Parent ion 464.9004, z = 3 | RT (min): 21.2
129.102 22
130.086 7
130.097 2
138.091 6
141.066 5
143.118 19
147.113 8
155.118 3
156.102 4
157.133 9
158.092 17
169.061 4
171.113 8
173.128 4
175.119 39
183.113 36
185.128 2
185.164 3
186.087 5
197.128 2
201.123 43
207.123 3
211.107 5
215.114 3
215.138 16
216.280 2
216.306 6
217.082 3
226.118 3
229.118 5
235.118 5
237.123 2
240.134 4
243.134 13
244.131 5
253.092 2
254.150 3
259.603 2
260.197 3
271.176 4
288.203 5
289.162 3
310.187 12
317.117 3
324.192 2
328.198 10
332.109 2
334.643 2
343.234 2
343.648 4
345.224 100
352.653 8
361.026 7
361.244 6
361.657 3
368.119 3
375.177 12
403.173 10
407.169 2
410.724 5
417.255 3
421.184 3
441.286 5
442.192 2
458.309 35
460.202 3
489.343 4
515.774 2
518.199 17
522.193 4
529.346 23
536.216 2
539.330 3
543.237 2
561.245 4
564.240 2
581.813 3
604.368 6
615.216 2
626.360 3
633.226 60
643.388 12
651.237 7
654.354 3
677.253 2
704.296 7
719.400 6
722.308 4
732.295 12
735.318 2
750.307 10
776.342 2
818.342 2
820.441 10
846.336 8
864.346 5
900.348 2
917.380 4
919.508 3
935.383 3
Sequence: EGPHDDVNAIGIR (prob. 0.99)
Mods: none | Formula: C58H93N19O21 | Mass error: +0.0 ppm | Matched intensity: 56% | Protein match: Elongation factor 2 (AA0117_g10212, A0A177DKK1) | Measured neutral mass: 1391.679 Da | Specificity: one end was not made by the enzyme
Explained peaks:
143.118,int(IG-CO)
157.133,int(AI-CO)
158.092,y1-NH3
169.061,b2-H2O
171.113,int(IG)
175.119,y1
185.128,int(AI)
186.087,int(NA)
207.123,int(PH-CO)
235.118,int(PH)
253.092,int(HD)
259.603,b5-H2O^2
271.176,y2-NH3
288.203,y2
317.117,b6-H2O^2
328.198,y3-NH3
345.224,y3
368.119,int(HDD)
403.173,b4-H2O
407.169,int(GPHD)
421.184,b4
441.286,y4-NH3
458.309,y4
518.199,b5-H2O
529.346,y5
564.240,int(PHDDV)
626.360,y6-NH3
633.226,b6-H2O
643.388,y6
651.237,b6
722.308,a7
732.295,b7-H2O
750.307,b7
846.336,b8-H2O
864.346,b8
917.380,b9-H2O
935.383,b9

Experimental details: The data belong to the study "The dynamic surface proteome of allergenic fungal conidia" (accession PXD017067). Conditions of this sample: organism: Alternaria alternata; material: resting conidia. Proteins were proteolysed with trypsin. Measured on Q Exactive.